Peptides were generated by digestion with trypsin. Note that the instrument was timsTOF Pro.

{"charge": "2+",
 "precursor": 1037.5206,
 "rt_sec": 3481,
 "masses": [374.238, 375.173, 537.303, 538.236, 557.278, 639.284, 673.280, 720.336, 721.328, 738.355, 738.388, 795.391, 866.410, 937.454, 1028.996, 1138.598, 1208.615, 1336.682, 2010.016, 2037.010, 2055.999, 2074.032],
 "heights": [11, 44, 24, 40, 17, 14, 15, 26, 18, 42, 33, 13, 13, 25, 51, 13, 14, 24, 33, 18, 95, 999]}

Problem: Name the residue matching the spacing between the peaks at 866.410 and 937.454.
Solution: Here the gap is 71.044, a match for alanine (A) with its residue mass of 71.037.

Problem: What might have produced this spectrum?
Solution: M[+15.9949]NIYTVGAATQGLSNYLNK
Confidence: confident, 99%

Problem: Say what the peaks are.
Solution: 374.24 -> y3, 375.17 -> b3, 537.30 -> y4, 538.24 -> b4, 639.28 -> b5, 720.34 -> b6-H2O, 721.33 -> b6-NH3, 738.36 -> b6, 738.39 -> y6, 866.41 -> b8, 937.45 -> b9, 1029.00 -> precursor-NH3(2+), 1208.62 -> y11, 1336.68 -> b13, 2074.03 -> precursor